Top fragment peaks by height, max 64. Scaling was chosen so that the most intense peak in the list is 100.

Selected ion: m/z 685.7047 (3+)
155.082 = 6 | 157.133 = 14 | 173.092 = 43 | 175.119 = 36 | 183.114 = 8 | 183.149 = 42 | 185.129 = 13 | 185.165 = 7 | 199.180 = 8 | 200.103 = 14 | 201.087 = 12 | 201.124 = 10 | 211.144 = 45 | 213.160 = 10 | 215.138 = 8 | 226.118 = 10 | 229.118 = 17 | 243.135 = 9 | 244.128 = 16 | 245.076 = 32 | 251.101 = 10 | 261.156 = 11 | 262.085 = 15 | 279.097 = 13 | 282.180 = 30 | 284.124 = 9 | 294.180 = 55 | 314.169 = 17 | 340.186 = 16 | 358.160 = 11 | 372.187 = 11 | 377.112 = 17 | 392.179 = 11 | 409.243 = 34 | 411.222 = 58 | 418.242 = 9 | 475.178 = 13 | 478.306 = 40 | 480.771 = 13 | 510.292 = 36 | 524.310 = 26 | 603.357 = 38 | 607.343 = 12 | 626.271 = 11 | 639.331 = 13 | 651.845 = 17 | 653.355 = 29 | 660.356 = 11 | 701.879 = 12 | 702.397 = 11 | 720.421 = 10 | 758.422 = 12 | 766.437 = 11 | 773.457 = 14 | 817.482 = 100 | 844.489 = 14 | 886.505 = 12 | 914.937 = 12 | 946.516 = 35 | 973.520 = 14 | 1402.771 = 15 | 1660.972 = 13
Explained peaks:
mz,ion
294.180,y2
478.306,y4
607.343,y5
720.421,y6
817.482,y7
409.243,y7^2
946.516,y8
1402.771,y12
701.879,y12^2
173.092,b2
244.128,b3
372.187,b4
653.355,b7
766.437,b8
155.082,b2-H2O
226.118,b3-H2O
282.180,int PLA
314.169,int LEA
340.186,int EPL
358.160,int LDE
411.222,int PLEA
510.292,int PLALD
639.331,int PLALDE
Call: TAAQPLALDEVEPLEAIFK (secure)
Elemental formula: C94H151N21O30 | Monoisotopic mass: 2054.0936 Da | Backbone bonds with an ion: 11 of 18 | Source protein: Glutamate synthase [NADPH] large chain (gltB, Q9HUD5) | Protein's organism: Pseudomonas aeruginosa | Precursor neutral mass: 2054.092 Da | Stretches of unproven order: T1-A2, P5-A7, D9-V11, A16-I17, F18-K19

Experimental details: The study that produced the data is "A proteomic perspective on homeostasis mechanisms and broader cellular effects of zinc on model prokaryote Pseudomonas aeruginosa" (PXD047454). Biological source: Pseudomonas aeruginosa PAO1. The digestion used trypsin. The spectra were recorded on Q Exactive.